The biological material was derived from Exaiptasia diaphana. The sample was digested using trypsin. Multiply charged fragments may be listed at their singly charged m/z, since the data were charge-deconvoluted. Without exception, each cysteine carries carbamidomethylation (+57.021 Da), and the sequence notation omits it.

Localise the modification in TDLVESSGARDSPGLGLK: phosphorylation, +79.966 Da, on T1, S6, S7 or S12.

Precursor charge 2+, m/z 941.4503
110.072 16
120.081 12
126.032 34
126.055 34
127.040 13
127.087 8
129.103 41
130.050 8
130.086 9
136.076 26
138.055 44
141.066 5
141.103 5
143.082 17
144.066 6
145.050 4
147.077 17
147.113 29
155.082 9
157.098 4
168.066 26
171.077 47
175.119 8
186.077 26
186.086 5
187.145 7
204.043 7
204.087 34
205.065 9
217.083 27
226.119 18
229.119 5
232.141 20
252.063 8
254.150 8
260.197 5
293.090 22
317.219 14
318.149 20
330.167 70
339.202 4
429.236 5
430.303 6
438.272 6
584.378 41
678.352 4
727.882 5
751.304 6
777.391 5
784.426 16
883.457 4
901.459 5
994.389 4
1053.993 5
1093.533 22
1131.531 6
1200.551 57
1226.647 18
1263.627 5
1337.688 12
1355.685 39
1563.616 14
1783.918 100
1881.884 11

site: S12 | peptide: TDLVESSGARDS[Phospho]PGLGLK. A modification at S12 accounts for y10+ at 1093.533 and b11+ at 1131.531, whereas one at S7 does not. Putting the modification on S12 matches y10+ at 1093.533 and b11+ at 1131.531; putting it on S6 does not. There is a fit between b2+ at 217.083, b3+ at 330.167 and y10+ at 1093.533 and S12, and none between b2+ at 217.083, b3+ at 330.167 and y10+ at 1093.533 and T1.

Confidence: 98%
Fragment assignments: y1+ = 147.113; y2+ = 260.197; y3+ = 317.219; y4+ = 430.303; y6+ = 584.378; y10+ = 1093.533; b2+ = 217.083; b3+ = 330.167; b4+ = 429.236; b11+ = 1131.531; y1-H2O+ = 129.103; y1-NH3+ = 130.086; y13-H3PO4+ = 1226.647; y14-H3PO4+ = 1355.685; y14-H3PO4++ = 678.352; y15-H3PO4++ = 727.882; y16-H3PO4++ = 784.426; b12-H3PO4+ = 1200.551; precursor+ = 1881.884; int. PGLGL = 438.272